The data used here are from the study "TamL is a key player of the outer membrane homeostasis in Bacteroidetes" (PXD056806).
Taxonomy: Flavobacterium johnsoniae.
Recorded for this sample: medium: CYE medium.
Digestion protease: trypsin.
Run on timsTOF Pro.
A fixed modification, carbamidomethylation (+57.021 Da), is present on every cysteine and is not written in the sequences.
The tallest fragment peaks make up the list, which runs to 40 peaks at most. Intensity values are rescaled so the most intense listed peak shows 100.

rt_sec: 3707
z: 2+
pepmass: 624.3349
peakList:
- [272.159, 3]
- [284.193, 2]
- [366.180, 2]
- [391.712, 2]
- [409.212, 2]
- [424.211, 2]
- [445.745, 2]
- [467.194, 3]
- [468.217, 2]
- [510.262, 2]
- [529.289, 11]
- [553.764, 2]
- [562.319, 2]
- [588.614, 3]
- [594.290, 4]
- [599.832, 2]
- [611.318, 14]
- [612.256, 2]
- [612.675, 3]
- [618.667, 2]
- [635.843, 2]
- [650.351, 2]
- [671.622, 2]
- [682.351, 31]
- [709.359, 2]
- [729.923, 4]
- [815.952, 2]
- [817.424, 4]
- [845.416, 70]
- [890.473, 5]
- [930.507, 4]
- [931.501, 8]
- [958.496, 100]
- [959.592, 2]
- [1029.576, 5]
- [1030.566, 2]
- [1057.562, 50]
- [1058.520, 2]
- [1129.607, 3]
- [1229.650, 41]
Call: RPELDAYLVAT
Confidence in the match: near certain, 99%
PTMs: none
Molecular formula: C56H90N14O18
Precursor error: -0.4 ppm
Intensity explained: 73%
Termini: one end was not made by the enzyme
Residues whose order the peaks leave open: R1-D5, A10-T11
Peaks accounted for: 272.159 is y3-H2O; 366.180 is b3-NH3; 529.289 is b9(2+); 594.290 is b5-NH3; 611.318 is b5; 682.351 is b6; 817.424 is a7; 845.416 is b7; 930.507 is a8; 958.496 is b8; 1029.576 is a9; 1057.562 is b9